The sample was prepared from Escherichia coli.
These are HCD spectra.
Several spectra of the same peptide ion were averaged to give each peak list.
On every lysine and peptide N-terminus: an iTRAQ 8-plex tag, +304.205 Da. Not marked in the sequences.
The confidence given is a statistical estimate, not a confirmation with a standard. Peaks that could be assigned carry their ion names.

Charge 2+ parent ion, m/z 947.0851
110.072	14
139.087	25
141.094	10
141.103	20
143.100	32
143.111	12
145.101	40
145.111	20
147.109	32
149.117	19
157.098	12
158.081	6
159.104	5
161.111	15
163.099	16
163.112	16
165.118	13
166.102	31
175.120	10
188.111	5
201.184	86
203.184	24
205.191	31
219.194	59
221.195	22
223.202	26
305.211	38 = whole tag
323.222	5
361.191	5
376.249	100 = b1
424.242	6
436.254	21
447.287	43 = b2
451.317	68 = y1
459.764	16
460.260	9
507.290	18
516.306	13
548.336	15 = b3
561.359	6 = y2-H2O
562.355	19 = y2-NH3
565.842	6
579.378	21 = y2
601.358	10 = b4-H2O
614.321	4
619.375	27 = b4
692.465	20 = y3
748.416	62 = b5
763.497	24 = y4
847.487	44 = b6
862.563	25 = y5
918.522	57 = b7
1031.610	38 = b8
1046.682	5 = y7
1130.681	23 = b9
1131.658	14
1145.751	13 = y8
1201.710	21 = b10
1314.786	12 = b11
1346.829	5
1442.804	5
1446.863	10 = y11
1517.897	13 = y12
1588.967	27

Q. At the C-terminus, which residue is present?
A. Residue: lysine (K).

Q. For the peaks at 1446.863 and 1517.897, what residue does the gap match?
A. With a residue mass of 71.037, alanine (A) matches the gap of 71.034.

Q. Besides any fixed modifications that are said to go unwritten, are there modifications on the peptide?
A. No, nothing to report.

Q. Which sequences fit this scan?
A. AATAEVAIVAIQK
P(correct): 99%
Competing matches: none

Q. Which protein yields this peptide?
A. Uncharacterized Na(+)/H(+) exchanger YjcE (yjcE, P32703), residues 440 to 452.

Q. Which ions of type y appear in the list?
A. y1, y2, y3, y4, y5, y7, y8, y11 and y12.

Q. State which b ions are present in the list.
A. b1, b2, b3, b4, b5, b6, b7, b8, b9, b10 and b11.

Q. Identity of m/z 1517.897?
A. The ion observed at m/z 1517.897 is y12. It represents the last 12 residues (ATAEVAIVAIQK), charge 1+.